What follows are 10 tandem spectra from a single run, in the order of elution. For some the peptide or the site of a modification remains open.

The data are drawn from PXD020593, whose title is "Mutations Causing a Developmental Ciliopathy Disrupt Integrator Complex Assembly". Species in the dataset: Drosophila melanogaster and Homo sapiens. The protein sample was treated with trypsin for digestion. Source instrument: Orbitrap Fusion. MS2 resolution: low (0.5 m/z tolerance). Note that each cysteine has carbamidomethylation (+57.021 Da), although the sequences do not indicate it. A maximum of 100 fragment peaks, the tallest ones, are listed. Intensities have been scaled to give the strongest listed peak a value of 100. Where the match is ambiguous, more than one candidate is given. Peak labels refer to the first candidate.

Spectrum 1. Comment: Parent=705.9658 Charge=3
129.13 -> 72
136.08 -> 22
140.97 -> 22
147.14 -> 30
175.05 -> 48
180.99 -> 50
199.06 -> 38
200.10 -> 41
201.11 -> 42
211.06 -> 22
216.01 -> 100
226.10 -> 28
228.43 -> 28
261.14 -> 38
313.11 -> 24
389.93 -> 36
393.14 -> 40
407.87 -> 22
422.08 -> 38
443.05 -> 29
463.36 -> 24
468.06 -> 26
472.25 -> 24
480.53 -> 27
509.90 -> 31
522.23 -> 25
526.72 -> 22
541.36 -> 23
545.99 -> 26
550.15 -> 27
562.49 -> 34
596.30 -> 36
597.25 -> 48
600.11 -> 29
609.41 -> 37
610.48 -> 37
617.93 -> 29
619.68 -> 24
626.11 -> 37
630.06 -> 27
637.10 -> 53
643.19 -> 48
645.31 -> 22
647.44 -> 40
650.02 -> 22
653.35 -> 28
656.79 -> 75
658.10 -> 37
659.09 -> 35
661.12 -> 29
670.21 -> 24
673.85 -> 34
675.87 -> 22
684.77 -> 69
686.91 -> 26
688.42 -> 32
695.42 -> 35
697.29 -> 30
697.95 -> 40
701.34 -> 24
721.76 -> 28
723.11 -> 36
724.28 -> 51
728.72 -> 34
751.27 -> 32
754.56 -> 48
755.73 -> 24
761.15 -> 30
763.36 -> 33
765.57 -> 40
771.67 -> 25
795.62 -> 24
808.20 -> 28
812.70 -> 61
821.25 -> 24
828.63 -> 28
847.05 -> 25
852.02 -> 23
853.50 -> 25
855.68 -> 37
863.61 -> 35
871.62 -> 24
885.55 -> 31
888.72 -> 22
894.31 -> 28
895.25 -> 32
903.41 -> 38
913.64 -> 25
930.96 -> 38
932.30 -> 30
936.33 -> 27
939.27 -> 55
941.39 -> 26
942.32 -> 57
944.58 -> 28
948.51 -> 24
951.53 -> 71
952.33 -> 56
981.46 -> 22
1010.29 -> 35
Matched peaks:
175.05: y1 +R
422.08: y3 +SC
637.10: y6 +GSA
724.28: y7 +S
939.27: y10 +GSA
1010.29: y11 +A
894.31: y17(2+)
216.01: b2 +SQ
472.25: b8(2+)
617.93: b11(2+) +YAG
661.12: b12(2+) +S
812.70: y16(2+) or b16(2+)
136.08: imm Y
Candidate: SQNYDTPHYAGSASGSASCR (good)

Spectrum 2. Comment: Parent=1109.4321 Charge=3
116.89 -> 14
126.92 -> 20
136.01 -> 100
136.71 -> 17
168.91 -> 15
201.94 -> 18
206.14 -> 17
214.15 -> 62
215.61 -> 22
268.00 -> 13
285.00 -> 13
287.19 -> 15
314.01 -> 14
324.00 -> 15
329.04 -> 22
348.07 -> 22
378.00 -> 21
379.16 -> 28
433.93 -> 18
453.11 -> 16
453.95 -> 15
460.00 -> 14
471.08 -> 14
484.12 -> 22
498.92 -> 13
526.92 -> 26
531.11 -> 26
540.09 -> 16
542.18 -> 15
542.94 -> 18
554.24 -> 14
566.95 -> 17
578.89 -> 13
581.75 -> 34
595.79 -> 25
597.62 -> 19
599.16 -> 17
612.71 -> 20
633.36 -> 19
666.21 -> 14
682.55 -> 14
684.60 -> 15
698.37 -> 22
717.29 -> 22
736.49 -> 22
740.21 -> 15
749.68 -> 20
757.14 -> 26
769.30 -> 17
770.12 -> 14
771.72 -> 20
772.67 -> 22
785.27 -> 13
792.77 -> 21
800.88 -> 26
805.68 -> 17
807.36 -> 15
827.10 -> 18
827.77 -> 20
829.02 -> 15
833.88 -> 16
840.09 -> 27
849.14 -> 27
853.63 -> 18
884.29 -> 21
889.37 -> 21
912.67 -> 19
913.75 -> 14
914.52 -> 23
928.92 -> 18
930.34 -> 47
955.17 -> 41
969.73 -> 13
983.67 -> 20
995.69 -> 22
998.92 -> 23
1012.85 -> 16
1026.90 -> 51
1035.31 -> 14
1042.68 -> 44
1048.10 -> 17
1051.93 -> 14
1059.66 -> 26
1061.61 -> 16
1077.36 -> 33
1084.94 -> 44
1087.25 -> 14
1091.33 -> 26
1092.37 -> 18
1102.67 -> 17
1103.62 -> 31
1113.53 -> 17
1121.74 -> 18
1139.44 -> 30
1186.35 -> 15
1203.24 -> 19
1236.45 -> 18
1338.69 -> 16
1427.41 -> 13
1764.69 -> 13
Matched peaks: no ion series assigned
Candidate: unknown

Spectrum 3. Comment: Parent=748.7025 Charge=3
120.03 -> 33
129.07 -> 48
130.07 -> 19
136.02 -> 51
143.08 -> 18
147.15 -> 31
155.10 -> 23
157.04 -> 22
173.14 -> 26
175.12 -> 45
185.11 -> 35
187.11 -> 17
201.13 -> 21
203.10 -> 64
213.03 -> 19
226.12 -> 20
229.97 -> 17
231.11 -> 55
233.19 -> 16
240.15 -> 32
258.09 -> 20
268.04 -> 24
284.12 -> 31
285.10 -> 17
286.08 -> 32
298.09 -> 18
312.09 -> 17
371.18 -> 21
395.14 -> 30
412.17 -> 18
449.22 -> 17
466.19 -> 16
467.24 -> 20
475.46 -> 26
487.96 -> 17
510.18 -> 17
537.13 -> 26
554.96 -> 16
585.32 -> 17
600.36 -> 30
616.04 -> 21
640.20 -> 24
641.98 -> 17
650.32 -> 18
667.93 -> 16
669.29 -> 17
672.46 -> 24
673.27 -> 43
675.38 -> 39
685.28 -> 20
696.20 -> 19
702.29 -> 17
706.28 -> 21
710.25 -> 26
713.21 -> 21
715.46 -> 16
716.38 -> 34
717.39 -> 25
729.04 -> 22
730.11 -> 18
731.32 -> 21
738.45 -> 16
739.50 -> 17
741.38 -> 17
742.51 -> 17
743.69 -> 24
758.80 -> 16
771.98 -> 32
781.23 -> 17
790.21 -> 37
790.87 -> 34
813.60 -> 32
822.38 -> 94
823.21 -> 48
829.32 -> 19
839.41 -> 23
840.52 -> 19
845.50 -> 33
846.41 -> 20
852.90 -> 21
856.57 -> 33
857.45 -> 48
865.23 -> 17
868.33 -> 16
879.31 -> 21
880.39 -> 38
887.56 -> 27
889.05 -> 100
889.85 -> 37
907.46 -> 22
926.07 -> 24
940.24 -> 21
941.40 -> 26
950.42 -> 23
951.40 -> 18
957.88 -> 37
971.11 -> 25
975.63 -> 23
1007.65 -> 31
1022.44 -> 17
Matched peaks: no ion series assigned
Candidate: none found

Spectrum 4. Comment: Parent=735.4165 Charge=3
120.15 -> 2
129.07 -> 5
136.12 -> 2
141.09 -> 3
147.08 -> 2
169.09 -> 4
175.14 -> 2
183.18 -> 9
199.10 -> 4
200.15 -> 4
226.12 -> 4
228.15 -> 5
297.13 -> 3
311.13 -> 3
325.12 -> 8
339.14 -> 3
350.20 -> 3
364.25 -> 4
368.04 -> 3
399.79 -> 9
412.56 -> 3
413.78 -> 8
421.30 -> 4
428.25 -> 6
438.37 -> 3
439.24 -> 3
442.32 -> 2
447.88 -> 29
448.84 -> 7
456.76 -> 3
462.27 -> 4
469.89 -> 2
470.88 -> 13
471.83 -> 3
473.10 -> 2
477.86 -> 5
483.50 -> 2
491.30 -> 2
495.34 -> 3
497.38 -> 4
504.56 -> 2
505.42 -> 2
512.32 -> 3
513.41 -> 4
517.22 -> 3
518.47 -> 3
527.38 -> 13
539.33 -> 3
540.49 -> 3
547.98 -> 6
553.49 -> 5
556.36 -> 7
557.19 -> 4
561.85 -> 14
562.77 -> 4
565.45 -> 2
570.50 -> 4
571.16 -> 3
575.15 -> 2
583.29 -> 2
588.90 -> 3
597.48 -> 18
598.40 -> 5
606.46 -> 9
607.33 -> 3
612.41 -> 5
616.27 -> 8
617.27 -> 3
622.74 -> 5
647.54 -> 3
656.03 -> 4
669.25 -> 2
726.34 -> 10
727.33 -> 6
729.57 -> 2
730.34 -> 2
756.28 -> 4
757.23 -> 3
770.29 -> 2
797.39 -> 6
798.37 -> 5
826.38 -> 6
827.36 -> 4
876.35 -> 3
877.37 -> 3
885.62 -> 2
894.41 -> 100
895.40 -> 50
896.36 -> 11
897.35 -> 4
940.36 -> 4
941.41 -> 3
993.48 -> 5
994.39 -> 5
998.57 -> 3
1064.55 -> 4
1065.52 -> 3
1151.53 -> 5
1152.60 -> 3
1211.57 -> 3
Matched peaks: no ion series assigned
Candidate: no reliable match

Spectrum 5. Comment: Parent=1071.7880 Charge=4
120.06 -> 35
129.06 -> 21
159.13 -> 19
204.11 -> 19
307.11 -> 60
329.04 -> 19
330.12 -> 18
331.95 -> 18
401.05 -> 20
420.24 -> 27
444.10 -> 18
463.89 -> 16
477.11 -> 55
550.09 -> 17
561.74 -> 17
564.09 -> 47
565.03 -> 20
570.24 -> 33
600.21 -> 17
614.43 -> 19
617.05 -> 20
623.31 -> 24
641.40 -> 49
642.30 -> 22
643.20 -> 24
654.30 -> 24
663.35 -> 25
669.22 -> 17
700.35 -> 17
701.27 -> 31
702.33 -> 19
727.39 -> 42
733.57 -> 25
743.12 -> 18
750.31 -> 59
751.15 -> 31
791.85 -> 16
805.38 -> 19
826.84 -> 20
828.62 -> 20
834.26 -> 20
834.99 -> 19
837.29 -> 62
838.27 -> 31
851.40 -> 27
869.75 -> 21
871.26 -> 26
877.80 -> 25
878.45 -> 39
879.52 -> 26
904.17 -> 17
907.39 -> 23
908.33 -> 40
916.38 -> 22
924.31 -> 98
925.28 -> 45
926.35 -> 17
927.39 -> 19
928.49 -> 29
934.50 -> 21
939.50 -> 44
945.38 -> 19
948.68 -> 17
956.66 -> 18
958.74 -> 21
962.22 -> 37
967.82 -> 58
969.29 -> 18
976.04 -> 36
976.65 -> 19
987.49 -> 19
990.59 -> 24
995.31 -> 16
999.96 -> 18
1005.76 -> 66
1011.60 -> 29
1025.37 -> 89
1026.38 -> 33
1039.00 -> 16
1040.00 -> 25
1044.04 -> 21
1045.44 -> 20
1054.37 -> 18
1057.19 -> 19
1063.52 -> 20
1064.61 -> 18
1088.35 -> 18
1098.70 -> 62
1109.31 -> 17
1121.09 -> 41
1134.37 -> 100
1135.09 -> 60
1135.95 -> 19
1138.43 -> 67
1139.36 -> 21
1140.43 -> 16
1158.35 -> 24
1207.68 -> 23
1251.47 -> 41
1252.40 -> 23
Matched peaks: no ion series assigned
Candidate: no confident match

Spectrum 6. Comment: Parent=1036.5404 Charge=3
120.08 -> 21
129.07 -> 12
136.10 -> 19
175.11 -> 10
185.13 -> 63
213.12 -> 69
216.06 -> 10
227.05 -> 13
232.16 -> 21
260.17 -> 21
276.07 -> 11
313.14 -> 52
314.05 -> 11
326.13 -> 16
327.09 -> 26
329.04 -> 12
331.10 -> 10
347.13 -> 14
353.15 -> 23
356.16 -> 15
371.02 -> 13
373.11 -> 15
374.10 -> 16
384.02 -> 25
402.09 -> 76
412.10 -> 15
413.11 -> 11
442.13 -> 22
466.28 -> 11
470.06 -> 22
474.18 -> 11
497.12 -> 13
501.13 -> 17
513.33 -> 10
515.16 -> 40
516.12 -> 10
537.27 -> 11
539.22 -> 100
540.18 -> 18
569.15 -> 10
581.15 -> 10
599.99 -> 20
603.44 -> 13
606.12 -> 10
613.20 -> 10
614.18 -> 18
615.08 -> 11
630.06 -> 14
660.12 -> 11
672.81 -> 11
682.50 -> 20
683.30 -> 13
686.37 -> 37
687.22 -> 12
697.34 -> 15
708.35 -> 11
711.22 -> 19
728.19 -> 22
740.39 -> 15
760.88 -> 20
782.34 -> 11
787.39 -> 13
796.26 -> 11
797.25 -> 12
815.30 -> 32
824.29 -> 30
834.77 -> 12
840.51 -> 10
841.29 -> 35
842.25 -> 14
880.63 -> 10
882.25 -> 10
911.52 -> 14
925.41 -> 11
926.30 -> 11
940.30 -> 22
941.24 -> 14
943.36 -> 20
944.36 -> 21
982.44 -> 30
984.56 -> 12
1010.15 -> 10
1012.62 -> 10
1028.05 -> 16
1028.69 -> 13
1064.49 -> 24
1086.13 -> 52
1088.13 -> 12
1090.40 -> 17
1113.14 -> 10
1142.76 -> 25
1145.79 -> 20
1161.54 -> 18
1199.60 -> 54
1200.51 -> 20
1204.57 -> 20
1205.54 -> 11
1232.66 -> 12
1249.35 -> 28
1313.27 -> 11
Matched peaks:
260.17: y2 +LK
373.11: y3 +I
682.50: y6 +PIV
760.88: y13(2+)
834.77: y14(2+) +F
1145.79: y19(2+)
1232.66: y21(2+) +SS
213.12: b2 +IV
326.13: b3 +L
129.07: y1-H2O
466.28: b5-H2O
185.13: a2
1204.57: y10 or b21-H2O(2+)
120.08: imm F
136.10: imm Y
Candidate: IVLSACSSYFQALFTTNPCQHPIVILK (firm)

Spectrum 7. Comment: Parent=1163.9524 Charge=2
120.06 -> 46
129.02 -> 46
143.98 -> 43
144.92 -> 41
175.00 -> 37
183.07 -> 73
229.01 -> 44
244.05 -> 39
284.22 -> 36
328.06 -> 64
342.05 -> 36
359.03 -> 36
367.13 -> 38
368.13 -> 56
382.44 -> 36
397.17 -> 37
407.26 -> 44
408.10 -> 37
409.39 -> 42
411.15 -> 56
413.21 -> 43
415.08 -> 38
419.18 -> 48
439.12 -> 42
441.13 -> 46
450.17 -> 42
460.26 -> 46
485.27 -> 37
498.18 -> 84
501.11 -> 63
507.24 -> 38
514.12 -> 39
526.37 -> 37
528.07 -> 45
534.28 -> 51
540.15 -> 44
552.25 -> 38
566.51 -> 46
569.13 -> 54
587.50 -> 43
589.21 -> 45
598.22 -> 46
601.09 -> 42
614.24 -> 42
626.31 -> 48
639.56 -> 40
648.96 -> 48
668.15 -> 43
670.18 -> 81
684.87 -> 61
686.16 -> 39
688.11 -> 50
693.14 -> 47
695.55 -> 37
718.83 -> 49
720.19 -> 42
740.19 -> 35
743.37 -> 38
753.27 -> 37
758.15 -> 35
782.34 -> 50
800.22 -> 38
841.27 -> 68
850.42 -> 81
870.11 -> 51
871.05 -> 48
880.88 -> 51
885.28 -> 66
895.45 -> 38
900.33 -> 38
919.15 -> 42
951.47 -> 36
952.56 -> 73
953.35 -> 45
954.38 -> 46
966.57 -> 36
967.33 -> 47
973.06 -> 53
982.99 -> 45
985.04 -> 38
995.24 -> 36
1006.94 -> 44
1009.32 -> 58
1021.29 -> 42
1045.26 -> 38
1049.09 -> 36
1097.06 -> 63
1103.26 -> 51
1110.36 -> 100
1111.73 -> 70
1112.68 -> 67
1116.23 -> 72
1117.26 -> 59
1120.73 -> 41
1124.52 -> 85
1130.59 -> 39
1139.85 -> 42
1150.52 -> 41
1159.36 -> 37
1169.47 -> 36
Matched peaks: no ion series assigned
Candidate: no confident match

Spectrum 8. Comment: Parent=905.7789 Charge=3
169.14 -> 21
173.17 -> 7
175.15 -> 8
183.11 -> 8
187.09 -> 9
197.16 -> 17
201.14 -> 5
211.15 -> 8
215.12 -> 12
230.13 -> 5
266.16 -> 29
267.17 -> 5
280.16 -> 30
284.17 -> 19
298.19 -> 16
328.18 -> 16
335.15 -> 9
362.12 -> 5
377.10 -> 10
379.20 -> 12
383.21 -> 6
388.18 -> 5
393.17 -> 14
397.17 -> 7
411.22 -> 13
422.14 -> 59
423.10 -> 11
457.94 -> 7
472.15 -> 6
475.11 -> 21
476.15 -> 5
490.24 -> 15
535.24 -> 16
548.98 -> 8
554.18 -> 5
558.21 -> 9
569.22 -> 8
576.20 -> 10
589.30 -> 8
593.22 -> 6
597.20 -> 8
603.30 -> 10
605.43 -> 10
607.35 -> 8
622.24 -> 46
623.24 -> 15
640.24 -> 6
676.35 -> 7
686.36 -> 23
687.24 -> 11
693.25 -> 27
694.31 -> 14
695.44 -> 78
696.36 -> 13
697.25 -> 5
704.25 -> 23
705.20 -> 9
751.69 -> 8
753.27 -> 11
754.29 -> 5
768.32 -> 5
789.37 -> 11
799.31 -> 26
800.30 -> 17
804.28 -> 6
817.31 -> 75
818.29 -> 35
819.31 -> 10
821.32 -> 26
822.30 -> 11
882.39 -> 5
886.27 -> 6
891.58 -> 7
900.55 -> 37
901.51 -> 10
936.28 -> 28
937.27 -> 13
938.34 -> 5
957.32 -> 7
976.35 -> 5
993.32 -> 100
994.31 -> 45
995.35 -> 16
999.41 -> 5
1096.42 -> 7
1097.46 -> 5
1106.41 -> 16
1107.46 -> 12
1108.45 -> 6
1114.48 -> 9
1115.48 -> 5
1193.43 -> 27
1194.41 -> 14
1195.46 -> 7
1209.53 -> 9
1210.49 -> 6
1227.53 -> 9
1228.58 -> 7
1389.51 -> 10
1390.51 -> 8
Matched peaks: no ion series assigned
Candidate: no reliable match

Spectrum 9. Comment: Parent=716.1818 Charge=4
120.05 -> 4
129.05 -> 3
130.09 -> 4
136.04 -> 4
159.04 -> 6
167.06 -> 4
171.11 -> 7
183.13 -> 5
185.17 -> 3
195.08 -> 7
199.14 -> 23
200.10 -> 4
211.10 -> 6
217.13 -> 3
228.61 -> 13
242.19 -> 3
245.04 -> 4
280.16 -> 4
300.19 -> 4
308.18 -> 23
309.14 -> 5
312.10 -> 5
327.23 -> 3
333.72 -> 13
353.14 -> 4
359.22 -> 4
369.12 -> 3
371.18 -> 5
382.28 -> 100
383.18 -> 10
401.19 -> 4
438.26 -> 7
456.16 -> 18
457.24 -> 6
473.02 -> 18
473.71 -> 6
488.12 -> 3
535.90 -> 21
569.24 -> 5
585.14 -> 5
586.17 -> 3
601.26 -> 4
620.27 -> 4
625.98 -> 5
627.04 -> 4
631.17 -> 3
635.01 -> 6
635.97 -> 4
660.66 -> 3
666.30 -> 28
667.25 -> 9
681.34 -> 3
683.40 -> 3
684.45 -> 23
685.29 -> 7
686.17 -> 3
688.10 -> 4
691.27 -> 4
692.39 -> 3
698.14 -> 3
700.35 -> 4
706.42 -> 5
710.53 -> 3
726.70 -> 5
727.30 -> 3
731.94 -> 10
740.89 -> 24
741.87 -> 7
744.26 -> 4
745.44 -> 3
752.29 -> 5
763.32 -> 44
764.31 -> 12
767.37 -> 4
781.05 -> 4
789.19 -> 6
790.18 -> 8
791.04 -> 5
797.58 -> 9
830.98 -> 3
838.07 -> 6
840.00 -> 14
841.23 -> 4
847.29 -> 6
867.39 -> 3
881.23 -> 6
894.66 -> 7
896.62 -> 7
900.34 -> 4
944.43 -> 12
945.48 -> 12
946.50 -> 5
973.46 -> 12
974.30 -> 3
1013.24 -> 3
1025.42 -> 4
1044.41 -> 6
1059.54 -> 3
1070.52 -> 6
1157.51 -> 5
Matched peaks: no ion series assigned
Candidate: unidentified

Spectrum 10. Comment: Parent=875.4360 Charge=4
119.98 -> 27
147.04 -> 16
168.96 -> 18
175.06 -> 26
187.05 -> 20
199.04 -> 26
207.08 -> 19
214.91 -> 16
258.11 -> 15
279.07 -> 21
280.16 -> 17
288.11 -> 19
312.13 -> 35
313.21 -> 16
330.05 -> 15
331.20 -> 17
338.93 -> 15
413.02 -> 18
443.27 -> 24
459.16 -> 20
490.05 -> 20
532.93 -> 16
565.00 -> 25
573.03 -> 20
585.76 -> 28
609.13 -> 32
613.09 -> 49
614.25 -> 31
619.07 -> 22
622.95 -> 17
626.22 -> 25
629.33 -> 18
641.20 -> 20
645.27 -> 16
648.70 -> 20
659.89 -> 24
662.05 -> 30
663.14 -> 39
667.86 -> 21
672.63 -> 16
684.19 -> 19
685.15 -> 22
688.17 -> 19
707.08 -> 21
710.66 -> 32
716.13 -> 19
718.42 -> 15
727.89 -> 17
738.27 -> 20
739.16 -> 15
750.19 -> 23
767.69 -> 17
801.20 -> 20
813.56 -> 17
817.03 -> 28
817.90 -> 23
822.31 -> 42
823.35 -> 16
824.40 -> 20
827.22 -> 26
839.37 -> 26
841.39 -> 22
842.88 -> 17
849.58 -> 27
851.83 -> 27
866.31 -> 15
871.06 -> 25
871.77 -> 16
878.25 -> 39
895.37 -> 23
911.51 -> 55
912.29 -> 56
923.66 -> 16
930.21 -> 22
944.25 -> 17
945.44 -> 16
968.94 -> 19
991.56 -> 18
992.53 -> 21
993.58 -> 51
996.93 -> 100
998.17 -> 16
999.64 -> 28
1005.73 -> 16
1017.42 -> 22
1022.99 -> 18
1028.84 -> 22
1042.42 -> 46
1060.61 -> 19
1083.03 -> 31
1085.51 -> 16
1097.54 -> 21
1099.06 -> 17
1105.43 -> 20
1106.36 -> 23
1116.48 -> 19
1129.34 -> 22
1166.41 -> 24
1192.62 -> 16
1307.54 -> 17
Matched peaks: no ion series assigned
Candidate: unknown